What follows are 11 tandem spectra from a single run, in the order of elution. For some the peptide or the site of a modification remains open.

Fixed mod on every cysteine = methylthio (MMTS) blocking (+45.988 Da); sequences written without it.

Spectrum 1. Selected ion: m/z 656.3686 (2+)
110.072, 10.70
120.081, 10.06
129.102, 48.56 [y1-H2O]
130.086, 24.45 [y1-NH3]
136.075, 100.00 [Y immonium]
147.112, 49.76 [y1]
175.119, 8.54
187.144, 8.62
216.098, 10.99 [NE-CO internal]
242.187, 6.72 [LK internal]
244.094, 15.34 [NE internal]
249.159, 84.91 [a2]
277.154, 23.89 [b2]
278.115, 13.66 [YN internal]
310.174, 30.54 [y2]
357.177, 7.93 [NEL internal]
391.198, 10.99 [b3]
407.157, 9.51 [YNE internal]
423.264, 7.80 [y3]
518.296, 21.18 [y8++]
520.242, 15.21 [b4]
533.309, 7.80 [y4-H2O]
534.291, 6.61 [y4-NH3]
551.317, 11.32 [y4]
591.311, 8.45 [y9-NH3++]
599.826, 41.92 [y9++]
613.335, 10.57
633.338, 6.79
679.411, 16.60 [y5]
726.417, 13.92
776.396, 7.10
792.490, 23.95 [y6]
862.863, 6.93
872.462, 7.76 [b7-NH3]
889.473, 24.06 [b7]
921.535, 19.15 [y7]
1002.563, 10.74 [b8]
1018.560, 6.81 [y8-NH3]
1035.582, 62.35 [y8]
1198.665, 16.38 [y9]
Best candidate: IYNELKQIYK (confidence 99%)
Modifications: none
Precursor mass error: -0.6 ppm
Matched intensity: 90%
Protein match: LINE-1 retrotransposable element ORF2 protein (O00370)
Taxon: Homo sapiens

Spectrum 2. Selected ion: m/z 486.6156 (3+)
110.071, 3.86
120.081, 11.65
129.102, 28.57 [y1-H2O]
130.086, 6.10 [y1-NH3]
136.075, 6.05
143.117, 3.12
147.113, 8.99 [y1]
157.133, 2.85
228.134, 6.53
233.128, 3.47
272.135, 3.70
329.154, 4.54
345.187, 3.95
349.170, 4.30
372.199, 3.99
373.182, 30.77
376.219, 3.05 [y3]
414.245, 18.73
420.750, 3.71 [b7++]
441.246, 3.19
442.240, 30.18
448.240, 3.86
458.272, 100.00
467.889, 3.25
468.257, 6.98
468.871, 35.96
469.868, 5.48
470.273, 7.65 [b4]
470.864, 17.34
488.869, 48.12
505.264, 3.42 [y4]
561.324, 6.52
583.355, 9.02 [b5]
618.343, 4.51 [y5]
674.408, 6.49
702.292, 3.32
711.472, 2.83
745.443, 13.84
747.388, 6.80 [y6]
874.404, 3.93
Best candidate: IRAELKEIETQK (confidence 90%)
Modifications: none
Precursor mass error: +0.0 ppm
Matched intensity: 17%
Protein match: LINE-1 retrotransposable element ORF2 protein (O00370)
Taxon: Homo sapiens
Looks chimeric with: AGVAILVSDK/2 at m/z 486.79, with b3 228.134, y3 349.170, y4 448.240, y5 561.324, y6 674.408, y7 745.443

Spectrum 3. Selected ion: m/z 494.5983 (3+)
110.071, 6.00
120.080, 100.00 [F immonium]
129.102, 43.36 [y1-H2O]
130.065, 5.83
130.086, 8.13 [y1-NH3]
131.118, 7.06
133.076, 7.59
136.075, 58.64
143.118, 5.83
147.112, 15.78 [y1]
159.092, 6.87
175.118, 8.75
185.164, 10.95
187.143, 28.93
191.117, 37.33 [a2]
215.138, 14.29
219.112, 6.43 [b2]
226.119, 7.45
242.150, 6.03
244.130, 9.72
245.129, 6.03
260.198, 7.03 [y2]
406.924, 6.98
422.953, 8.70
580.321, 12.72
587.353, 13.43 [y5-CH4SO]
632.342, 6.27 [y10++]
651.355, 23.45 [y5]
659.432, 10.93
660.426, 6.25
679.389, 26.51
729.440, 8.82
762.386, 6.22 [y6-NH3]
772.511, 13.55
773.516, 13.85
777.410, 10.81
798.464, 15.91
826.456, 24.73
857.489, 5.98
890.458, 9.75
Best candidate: AFDKIQQPFM(+15.99)LK (confidence 90%)
Modifications: oxidation on M10
Precursor mass error: -1.2 ppm
Matched intensity: 42%
Protein match: LINE-1 retrotransposable element ORF2 protein (O00370)
Taxon: Homo sapiens

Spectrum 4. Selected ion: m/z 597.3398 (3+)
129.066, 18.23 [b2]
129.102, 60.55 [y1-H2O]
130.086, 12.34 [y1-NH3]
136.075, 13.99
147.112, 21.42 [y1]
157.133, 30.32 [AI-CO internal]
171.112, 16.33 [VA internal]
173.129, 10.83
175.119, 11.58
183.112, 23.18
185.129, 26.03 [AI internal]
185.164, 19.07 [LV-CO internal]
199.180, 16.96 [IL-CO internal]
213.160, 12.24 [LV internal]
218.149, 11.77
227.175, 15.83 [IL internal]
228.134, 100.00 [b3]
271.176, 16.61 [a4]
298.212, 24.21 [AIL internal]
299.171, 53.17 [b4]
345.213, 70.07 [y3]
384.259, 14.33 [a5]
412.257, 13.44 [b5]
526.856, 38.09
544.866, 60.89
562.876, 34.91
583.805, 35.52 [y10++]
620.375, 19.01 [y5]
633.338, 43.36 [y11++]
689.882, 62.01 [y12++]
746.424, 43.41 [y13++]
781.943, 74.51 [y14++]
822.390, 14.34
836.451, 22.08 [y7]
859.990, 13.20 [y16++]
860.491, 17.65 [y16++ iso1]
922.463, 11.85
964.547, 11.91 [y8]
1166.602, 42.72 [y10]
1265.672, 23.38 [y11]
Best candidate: AGVAILVSDKTDFKPTK (confidence 99%)
Modifications: none
Precursor mass error: -0.5 ppm
Matched intensity: 80%
Protein match: LINE-1 retrotransposable element ORF2 protein (O00370)
Taxon: Homo sapiens

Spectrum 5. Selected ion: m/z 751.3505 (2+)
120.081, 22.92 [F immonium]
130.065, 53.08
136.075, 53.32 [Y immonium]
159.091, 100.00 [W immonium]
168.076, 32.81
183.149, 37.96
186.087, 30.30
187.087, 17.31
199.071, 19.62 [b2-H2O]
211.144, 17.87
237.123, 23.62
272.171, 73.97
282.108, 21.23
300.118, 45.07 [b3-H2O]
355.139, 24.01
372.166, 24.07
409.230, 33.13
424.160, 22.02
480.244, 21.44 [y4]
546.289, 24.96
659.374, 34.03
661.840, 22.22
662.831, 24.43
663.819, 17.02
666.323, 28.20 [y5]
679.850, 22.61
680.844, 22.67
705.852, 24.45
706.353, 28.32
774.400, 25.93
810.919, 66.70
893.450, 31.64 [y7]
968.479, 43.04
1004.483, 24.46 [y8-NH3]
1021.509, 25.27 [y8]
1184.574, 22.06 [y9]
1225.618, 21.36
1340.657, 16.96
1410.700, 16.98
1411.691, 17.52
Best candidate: DTTYQNLWDAFK (confidence 90%)
Modifications: none
Precursor mass error: -1.4 ppm
Matched intensity: 32%
Protein match: LINE-1 retrotransposable element ORF2 protein (O00370)
Taxon: Homo sapiens

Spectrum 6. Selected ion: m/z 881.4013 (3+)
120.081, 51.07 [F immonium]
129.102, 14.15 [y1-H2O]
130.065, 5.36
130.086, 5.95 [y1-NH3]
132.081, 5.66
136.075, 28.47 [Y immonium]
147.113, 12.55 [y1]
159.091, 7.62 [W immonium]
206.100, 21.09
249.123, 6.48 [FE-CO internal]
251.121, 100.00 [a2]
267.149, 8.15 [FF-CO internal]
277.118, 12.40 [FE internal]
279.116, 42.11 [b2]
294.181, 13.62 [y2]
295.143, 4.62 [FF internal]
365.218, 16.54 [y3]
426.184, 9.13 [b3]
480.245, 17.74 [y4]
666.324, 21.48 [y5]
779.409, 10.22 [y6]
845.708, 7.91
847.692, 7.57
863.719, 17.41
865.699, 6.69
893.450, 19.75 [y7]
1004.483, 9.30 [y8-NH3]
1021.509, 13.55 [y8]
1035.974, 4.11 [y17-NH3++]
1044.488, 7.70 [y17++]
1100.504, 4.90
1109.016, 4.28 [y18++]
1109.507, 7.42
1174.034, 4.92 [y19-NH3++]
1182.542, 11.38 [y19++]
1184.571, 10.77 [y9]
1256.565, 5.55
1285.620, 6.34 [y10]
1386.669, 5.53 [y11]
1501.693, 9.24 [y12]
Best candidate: MFFETNENKDTTYQNLWDAFK (confidence 99%)
Modifications: none
Precursor mass error: +1.0 ppm
Matched intensity: 85%
Protein match: LINE-1 retrotransposable element ORF2 protein (O00370)
Taxon: Homo sapiens

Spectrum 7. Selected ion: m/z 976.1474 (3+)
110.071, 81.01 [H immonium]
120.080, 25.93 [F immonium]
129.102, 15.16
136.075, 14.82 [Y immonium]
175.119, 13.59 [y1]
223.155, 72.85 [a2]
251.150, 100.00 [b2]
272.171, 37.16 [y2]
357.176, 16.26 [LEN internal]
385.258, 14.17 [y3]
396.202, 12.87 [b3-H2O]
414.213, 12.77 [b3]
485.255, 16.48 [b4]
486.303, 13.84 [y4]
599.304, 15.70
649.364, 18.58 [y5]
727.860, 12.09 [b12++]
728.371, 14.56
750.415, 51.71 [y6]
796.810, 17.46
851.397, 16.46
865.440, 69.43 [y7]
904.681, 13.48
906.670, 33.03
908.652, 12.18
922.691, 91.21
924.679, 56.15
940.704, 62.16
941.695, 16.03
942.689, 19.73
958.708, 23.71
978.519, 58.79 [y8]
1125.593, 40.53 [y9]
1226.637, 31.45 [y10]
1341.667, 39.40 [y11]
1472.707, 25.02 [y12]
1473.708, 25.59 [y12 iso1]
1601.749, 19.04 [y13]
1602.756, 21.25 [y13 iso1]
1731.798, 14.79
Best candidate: HLYANKLENLEEMDTFLDTYTLPR (confidence 99%)
Modifications: none
Precursor mass error: -0.5 ppm
Matched intensity: 67%
Protein match: LINE-1 retrotransposable element ORF2 protein (O00370)
Taxon: Homo sapiens

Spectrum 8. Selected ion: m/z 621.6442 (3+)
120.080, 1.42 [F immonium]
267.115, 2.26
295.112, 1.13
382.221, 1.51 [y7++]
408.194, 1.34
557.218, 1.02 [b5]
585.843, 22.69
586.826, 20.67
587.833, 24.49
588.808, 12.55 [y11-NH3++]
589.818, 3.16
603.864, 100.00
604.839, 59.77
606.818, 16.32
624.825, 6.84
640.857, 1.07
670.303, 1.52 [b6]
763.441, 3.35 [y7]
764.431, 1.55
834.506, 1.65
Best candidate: (-17.03)-QTESQIMGELPFTIASK (confidence 60%)

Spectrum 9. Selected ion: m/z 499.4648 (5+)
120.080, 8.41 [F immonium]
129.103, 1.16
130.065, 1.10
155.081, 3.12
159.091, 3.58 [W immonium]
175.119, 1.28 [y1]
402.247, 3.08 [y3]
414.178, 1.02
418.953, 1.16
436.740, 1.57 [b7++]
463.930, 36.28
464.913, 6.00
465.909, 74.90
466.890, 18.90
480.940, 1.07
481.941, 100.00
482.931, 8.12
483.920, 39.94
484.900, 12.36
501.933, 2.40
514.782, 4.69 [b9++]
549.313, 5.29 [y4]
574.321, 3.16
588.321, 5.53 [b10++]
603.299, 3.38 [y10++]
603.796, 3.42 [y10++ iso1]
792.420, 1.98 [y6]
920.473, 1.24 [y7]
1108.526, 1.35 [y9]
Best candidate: KLIHHDQVGFIPGMQGWFNIR (confidence 90%)
Modifications: none
Precursor mass error: -0.9 ppm
Matched intensity: 13%
Protein match: LINE-1 retrotransposable element ORF2 protein (O00370)
Taxon: Homo sapiens

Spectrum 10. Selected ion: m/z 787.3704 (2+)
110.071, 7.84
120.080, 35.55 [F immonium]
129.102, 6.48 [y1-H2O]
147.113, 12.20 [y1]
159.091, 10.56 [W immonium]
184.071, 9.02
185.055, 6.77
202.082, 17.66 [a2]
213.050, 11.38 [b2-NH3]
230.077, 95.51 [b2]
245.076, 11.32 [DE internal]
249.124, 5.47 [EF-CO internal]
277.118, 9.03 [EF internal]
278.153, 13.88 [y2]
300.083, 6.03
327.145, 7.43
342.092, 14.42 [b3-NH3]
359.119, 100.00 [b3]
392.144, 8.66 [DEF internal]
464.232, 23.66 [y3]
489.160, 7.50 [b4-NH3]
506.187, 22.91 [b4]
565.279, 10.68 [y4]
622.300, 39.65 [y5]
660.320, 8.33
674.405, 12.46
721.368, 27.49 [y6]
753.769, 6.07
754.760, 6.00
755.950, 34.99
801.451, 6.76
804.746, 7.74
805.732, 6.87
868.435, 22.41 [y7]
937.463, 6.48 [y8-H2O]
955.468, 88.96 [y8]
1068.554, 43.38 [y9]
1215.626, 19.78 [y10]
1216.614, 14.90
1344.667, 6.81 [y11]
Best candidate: NDEFISFVGTWMK (confidence 99%)
Modifications: none
Precursor mass error: -1.3 ppm
Matched intensity: 83%
Protein match: LINE-1 retrotransposable element ORF2 protein (O00370)
Taxon: Homo sapiens

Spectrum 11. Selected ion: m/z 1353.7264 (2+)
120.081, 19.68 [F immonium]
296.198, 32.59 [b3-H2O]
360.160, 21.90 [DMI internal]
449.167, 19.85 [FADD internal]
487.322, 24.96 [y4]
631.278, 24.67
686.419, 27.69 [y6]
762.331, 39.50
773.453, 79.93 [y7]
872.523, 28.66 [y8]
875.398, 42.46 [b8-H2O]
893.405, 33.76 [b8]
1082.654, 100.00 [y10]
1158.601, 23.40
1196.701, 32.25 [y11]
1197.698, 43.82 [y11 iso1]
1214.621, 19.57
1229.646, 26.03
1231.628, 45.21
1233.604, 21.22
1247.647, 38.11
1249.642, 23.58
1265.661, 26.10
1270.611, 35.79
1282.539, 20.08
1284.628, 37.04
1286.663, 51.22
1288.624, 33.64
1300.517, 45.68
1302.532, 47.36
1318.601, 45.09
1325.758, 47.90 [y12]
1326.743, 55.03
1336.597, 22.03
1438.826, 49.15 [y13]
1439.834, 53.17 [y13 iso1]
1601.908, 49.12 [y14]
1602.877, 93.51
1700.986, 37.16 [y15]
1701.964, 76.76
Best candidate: LSLFADDMIVYLENPIVSAQNLLK (confidence 90%)
Modifications: none
Precursor mass error: +1.2 ppm
Matched intensity: 47%
Protein match: LINE-1 retrotransposable element ORF2 protein (O00370)
Taxon: Homo sapiens

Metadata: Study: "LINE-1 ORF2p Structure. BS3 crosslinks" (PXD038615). Species sampled: Homo sapiens. Recombinant full-length ORF2p (expressed in Sf9 insect cells) cross-linked with BS3, digested, analysed by LC-MS/MS on an Orbitrap Exploris 480 for cross-link identification. Sample conditions: material: purified full-length ORF2p protein; treatment: BS3 cross-linker. Digestion protease: trypsin. The measurements used Orbitrap Exploris 480 as the mass spectrometer and HCD for fragmentation.